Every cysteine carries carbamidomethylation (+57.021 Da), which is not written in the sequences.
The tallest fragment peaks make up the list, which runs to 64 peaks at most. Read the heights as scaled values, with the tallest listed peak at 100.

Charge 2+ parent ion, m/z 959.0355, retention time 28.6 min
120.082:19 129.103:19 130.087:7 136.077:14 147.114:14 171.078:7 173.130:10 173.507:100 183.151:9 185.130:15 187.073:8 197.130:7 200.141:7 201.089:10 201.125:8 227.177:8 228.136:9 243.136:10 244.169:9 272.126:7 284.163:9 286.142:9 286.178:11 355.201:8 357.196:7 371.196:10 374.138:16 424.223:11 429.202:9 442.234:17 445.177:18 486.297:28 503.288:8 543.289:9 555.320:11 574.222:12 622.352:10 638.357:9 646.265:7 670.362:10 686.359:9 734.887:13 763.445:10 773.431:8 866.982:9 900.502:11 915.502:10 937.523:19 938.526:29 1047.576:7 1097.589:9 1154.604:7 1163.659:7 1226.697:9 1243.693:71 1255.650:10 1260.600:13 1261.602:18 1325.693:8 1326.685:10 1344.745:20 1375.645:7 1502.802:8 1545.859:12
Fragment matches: 147.114: y1 | 503.288: y4 | 763.445: y6 | 900.502: y7 | 1047.576: y8 | 1243.693: y10 | 622.352: y10^2 | 1344.745: y11 | 866.982: y15^2 | 185.130: b2 | 286.178: b3 | 129.103: y1-H2O | 130.087: y1-NH3 | 355.201: b4-H2O | 442.234: b5-H2O | 555.320: b6-H2O | 120.082: F immonium
Proposed sequence: IATSSLTPVFHFLNLEK 99%
Mods: none; Molecular formula: C90H141N21O25; Calculated mass: 1916.0407 Da; Error: +8.2 ppm; Matched intensity: 31%; Bond coverage: 9 of 16; Protein match: Sulfite reductase [NADPH] subunit beta (MET5, P47169); Position in protein: 139-155; Order not fixed by the main ion series: I1-A2, S4-L6, P8-V9, F12-L13, N14-E16

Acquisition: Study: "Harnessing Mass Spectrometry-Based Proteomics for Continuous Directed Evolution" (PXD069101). The sample comes from Saccharomyces cerevisiae. The peptides result from digestion with trypsin. Fragmentation | HCD.